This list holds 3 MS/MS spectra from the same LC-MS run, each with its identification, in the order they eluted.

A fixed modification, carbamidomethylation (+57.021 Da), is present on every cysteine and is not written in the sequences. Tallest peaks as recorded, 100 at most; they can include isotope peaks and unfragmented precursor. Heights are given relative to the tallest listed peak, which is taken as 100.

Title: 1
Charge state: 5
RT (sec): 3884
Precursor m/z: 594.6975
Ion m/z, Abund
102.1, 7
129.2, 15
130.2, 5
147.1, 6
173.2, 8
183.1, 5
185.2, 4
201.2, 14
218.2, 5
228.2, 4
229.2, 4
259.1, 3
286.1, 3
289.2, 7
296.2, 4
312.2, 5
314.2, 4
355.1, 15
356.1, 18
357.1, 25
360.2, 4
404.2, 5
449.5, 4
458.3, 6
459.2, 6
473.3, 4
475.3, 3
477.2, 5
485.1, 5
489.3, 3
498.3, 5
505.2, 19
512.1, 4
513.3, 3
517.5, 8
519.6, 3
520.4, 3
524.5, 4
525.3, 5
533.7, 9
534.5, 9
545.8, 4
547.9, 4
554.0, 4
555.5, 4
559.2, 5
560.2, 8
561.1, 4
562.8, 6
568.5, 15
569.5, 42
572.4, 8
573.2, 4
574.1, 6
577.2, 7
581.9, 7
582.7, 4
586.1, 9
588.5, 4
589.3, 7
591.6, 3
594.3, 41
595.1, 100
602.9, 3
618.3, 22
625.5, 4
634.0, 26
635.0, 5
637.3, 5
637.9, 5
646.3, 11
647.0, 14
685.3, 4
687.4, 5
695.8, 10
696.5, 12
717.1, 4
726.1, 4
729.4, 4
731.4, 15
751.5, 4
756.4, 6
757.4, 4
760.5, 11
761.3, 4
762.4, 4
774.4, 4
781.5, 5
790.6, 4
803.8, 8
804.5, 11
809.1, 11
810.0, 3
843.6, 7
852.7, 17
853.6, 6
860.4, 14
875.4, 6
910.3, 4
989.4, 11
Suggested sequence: VKEPSHDTTAAEPSEVEESATSKDLLAK 0.99
Chemical formula: C125H205N33O50
Calculated monoisotopic mass: 2968.4513 Da
Bonds covered: 14 of 27
Precursor neutral mass: 2968.451 Da
Order not fixed by the main ion series: V1-K2, P4-T9, V16-A20, D24-L26
Assigned peaks: 147.1 -> y1 +K | 218.2 -> y2 +A | 559.2 -> y5 +DLL | 687.4 -> y6 +K | 774.4 -> y7 +S | 875.4 -> y8 +T | 760.5 -> y14^2+ | 803.8 -> y15^2+ +S | 852.7 -> y16^2+ +P | 228.2 -> b2 +VK | 357.1 -> b3 +E | 498.3 -> b9^2+ | 569.5 -> b11^2+ +AA | 634.0 -> b12^2+ +E | 726.1 -> b14^2+ +PS | 790.6 -> b15^2+ +E | 129.2 -> y1-H2O | 646.3 -> y12^2+ or b18^3+

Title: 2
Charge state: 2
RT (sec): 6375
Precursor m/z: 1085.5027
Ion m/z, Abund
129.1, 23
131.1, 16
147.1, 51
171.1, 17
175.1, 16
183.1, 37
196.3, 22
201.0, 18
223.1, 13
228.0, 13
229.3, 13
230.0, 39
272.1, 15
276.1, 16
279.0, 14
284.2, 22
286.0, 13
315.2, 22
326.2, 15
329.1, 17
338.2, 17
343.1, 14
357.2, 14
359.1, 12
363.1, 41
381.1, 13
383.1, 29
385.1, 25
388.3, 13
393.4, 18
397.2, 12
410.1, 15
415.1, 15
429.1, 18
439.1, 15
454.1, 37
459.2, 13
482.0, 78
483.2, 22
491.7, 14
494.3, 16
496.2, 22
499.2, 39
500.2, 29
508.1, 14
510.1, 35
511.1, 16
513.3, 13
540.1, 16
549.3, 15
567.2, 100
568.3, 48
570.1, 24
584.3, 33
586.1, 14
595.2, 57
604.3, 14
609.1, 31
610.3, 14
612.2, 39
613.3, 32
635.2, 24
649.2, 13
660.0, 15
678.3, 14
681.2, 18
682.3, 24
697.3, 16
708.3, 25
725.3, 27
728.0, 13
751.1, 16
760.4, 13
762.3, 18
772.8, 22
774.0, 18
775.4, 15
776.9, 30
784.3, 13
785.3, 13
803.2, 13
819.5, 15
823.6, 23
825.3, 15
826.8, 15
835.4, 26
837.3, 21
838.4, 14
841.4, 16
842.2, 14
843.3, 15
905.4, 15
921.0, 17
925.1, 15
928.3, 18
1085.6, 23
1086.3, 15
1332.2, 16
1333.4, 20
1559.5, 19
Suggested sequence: LGVDNILLDSDSSCNGFSEK 0.99
Chemical formula: C90H144N24O36S
Calculated monoisotopic mass: 2168.9896 Da
Bonds covered: 15 of 19
Precursor neutral mass: 2168.991 Da
Order not fixed by the main ion series: L1-G2, V3-D4, S10-S12
Assigned peaks: 147.1 -> y1 +K | 276.1 -> y2 +E | 363.1 -> y3 +S | 510.1 -> y4 +F | 567.2 -> y5 +G | 681.2 -> y6 +N | 841.4 -> y7 +C | 928.3 -> y8 +S | 609.1 -> y11^2+ +SDS | 171.1 -> b2 +LG | 385.1 -> b4 +VD | 499.2 -> b5 +N | 612.2 -> b6 +I | 725.3 -> b7 +L | 838.4 -> b8 +L | 129.1 -> y1-H2O | 595.2 -> b6-NH3 | 708.3 -> b7-NH3 | 357.2 -> a4 | 584.3 -> a6 | 697.3 -> a7 | 568.3 -> y5 isotope

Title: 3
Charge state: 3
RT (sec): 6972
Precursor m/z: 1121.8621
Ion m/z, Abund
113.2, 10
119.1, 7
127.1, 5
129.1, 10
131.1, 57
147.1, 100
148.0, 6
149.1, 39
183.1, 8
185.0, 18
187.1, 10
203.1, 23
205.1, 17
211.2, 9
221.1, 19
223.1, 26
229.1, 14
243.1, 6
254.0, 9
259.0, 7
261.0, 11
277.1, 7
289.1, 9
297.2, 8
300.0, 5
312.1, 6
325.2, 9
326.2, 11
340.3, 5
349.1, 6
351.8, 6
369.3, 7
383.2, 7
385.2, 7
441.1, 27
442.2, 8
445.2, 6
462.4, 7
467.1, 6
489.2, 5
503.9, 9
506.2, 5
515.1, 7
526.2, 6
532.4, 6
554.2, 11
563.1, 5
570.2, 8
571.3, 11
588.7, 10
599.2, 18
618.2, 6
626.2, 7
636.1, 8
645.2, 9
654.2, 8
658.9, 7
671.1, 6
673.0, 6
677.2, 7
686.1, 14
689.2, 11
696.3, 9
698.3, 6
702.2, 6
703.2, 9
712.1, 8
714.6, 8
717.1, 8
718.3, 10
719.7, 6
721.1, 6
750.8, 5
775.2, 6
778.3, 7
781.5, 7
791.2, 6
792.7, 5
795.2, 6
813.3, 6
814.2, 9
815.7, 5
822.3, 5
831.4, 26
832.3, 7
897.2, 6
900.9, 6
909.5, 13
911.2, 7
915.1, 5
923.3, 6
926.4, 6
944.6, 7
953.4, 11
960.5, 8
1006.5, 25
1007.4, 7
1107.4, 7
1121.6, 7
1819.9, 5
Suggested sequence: LPGTM[Oxidation]SVESEQLTGVPLDDSAITPMCEVTGGR 0.90
Chemical formula: C139H231N37O53S3
Calculated monoisotopic mass: 3362.5680 Da
Bonds covered: 11 of 31
Precursor neutral mass: 3362.564 Da
Order not fixed by the main ion series: L1-P2, G3-T4, M5-V7, S9-I22, V28-T29, G30-R32
Assigned peaks: 289.1 -> y3 +GGR | 489.2 -> y5 +VT | 618.2 -> y6 +E | 778.3 -> y7 +C | 909.5 -> y8 +M | 1006.5 -> y9 +P | 503.9 -> y9^2+ | 1107.4 -> y10 +T | 554.2 -> y10^2+ | 211.2 -> b2 +LP | 369.3 -> b4 +GT | 702.2 -> b7 +M[Oxidation]SV | 831.4 -> b8 +E | 183.1 -> a2 | 832.3 -> b8 isotope | 1007.4 -> y9 isotope

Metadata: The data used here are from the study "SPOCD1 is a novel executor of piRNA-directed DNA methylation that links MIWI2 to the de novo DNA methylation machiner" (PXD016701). Biological source: Mus musculus. The protease used was trypsin. The instrument in this experiment was Orbitrap Fusion Lumos; ions were fragmented by HCD. Fragment tolerance: 0.5 m/z.